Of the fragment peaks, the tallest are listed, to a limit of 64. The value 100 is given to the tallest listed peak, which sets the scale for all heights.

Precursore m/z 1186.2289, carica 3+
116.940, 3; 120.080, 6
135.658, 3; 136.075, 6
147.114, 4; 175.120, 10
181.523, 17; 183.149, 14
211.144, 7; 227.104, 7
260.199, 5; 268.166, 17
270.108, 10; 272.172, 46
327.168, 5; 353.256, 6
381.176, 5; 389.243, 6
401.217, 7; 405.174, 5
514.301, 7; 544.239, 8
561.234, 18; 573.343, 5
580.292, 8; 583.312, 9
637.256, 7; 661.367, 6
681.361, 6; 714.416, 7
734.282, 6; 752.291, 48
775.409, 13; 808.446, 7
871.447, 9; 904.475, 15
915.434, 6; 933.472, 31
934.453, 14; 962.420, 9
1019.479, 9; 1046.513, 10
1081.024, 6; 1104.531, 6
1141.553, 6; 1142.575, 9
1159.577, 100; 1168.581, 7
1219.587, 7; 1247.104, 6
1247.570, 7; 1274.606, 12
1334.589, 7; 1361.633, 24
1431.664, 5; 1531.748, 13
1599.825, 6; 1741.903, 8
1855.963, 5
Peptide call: QSLSYLDGSLPGDYGFDPLGLSDPEGTGGFIEPR
Probability correct: 90%
PTMs: none | Elemental formula: C159H234N38O55 | Precursor error: -0.9 ppm | Backbone bonds with an ion: 13 of 33 | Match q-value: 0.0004 | Order not shown by the fragments: Q1-L10, P11-D17, P18-L19, G20-L21, P24-E25, G26-T27
Peak labels:
116.940, 3 [?]; 120.080, 6 [imm. F]
135.658, 3 [?]; 136.075, 6 [imm. Y]
147.114, 4 [?]; 175.120, 10 [y1]
181.523, 17 [?]; 183.149, 14 [internal-LP-CO]
211.144, 7 [internal-LP]; 227.104, 7 [internal-PE]
260.199, 5 [?]; 268.166, 17 [internal-LPG]
270.108, 10 [internal-PGD]; 272.172, 46 [y2]
327.168, 5 [?]; 353.256, 6 [?]
381.176, 5 [?]; 389.243, 6 [?]
401.217, 7 [y3]; 405.174, 5 [?]
514.301, 7 [y4]; 544.239, 8 [?]
561.234, 18 [?]; 573.343, 5 [?]
580.292, 8 [y11 2+]; 583.312, 9 [internal-PLGLSD]
637.256, 7 [?]; 661.367, 6 [y5]
681.361, 6 [?]; 714.416, 7 [?]
734.282, 6 [?]; 752.291, 48 [?]
775.409, 13 [y7]; 808.446, 7 [?]
871.447, 9 [y17 2+]; 904.475, 15 [?]
915.434, 6 [?]; 933.472, 31 [y9]
934.453, 14 [?]; 962.420, 9 [?]
1019.479, 9 [?]; 1046.513, 10 [b10-H2O]
1081.024, 6 [?]; 1104.531, 6 [?]
1141.553, 6 [y11-H2O]; 1142.575, 9 [?]
1159.577, 100 [y11]; 1168.581, 7 [?]
1219.587, 7 [?]; 1247.104, 6 [y24 2+]
1247.570, 7 [?]; 1274.606, 12 [y12]
1334.589, 7 [?]; 1361.633, 24 [y13]
1431.664, 5 [?]; 1531.748, 13 [y15]
1599.825, 6 [?]; 1741.903, 8 [y17]
1855.963, 5 [?]

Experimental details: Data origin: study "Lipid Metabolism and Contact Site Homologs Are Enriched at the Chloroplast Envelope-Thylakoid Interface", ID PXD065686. Organism(s): Lathyrus oleraceus. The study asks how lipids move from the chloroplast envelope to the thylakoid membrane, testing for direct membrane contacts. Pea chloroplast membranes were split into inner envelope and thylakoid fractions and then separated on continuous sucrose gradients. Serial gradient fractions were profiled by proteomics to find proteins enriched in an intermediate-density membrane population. Sample details: material: chloroplast membrane fraction; extract: sucrose gradient membrane fraction, in-gel tryptic digest. enzyme=trypsin. Data acquired on Orbitrap Eclipse.